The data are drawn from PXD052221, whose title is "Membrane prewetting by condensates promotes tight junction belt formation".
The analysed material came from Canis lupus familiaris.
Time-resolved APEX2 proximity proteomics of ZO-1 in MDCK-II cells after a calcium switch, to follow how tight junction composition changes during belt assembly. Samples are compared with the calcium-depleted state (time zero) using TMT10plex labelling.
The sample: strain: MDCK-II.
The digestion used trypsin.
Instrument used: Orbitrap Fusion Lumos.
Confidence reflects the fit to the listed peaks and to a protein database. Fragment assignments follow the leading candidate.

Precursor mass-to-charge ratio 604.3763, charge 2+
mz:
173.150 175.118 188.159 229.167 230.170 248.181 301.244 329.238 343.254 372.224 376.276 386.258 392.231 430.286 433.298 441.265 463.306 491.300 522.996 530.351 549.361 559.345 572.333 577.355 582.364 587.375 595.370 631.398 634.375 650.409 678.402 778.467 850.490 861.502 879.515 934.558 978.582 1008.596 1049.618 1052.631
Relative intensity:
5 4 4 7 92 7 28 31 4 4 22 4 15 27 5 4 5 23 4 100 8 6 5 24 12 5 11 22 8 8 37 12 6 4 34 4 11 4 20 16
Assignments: 376.276 -> y1 +K[+229.1629]; 433.298 -> y2 +G; 530.351 -> y3 +P; 631.398 -> y4 +T; 778.467 -> y5 +F; 879.515 -> y6 +T; 329.238 -> b1 +[+229.1629]-V; 430.286 -> b2 +T; 577.355 -> b3 +F; 678.402 -> b4 +T; 861.502 -> y6-H2O; 559.345 -> b3-H2O; 301.244 -> a1; 549.361 -> a3; 650.409 -> a4; 595.370 -> prec-H2O^2+; 230.170 -> tag ion
Potential peptides:
1) [+229.1629]-VTFTPGK[+229.1629] (99%)
Elemental formula: C51[13C]8H96N10[15N]2O14; Mass error: +0.2 ppm; Matched intensity: 72%; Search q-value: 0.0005; Neutral mass: 1206.738 Da; Residues whose order the peaks leave open: none